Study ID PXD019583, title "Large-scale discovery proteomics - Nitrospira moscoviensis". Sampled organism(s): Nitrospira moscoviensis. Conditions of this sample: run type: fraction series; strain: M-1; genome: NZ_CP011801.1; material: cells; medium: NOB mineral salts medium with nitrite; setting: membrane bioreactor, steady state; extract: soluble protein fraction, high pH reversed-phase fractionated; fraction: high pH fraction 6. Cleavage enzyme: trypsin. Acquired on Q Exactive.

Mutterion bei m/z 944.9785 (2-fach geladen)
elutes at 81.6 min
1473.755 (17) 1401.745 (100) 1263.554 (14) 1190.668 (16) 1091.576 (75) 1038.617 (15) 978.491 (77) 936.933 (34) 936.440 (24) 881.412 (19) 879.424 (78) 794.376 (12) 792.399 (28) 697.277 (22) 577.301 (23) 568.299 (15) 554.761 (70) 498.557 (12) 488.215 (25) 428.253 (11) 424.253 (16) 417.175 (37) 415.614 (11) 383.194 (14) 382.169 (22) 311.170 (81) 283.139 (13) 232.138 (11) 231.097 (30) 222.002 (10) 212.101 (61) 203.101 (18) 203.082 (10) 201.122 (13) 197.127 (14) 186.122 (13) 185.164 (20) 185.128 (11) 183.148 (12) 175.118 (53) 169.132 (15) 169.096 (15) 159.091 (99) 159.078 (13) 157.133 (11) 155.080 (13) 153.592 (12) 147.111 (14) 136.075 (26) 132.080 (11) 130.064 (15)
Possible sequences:
- TEWAPNVLVSGSAPTFGR	confident
Mods: none
Mass error: -2.9 ppm
Intensity explained: 61%
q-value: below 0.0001
Species: Nitrospira moscoviensis
Peak identities: imm. W (159.091); int. AP (169.096); y1 (175.118); a2 (203.101); int. PN (212.101); b2 (231.097); y2 (232.138); int. APN (283.139); int. PNV (311.170); b3 (417.175); int. PNVL (424.253); b4 (488.215); y5 (577.301); y8 (792.399); y9 (879.424); y10 (978.491); y11 (1091.576); y12 (1190.668); y14 (1401.745)